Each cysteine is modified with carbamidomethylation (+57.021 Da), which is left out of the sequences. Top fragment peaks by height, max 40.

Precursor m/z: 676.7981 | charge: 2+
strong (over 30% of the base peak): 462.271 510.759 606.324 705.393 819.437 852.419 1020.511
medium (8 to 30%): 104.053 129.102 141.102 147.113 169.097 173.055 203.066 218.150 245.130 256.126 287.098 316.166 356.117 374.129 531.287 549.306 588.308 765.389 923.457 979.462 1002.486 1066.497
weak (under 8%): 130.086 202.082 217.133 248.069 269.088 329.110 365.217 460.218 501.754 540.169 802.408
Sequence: DGNSCNVGSPFAK
Confidence: 99%
PTMs: only the fixed ones | Chemical formula: C55H85N17O21S | Error: -0.8 ppm | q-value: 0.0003 | Precursor neutral mass: 1351.582 Da | Order not shown by the fragments: D1-G2
Fragment matches: y1+ = 147.113 | y2+ = 218.150 | y3+ = 365.217 | y4+ = 462.271 | y5+ = 549.306 | y6+ = 606.324 | y7+ = 705.393 | y8+ = 819.437 | y9+ = 979.462 | y10+ = 1066.497 | b2+ = 173.055 | b3+ = 287.098 | b4+ = 374.129 | y1-H2O+ = 129.102 | y1-NH3+ = 130.086 | y5-H2O+ = 531.287 | y6-H2O+ = 588.308 | y8-NH3+ = 802.408 | b3-H2O+ = 269.088 | b4-H2O+ = 356.117 | NS internal = 202.082 | PF-CO internal = 217.133 | PF internal = 245.130 | SC internal = 248.069 | PFA internal = 316.166

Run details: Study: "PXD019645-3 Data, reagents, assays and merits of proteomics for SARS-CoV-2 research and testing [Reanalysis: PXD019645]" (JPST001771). Recorded for this sample: material: cells. Digestion of the proteins employed trypsin. Note that the instrument was Orbitrap Fusion Lumos.